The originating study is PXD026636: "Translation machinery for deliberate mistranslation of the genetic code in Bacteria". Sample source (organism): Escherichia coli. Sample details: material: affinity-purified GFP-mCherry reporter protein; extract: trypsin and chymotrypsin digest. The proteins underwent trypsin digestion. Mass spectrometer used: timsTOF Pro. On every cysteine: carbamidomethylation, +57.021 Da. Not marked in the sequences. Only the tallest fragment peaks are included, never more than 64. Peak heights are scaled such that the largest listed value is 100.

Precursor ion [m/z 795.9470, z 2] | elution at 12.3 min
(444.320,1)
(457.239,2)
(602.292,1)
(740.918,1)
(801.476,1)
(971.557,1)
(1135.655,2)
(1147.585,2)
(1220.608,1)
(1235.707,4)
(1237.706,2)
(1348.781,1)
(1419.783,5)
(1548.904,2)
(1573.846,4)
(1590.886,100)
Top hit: [Carbamyl]-QALTYAVNKDAIIK
Assignment confidence: 40%
Other possibilities: anything else, probability 60%
Peak identities:
(444.320,1) = y4
(457.239,2) = b4
(602.292,1) = b5-H2O
(740.918,1) = ?
(801.476,1) = y7
(971.557,1) = ?
(1135.655,2) = ?
(1147.585,2) = b10
(1220.608,1) = ?
(1235.707,4) = y11
(1237.706,2) = ?
(1348.781,1) = y12
(1419.783,5) = ?
(1548.904,2) = ?
(1573.846,4) = ?
(1590.886,100) = prec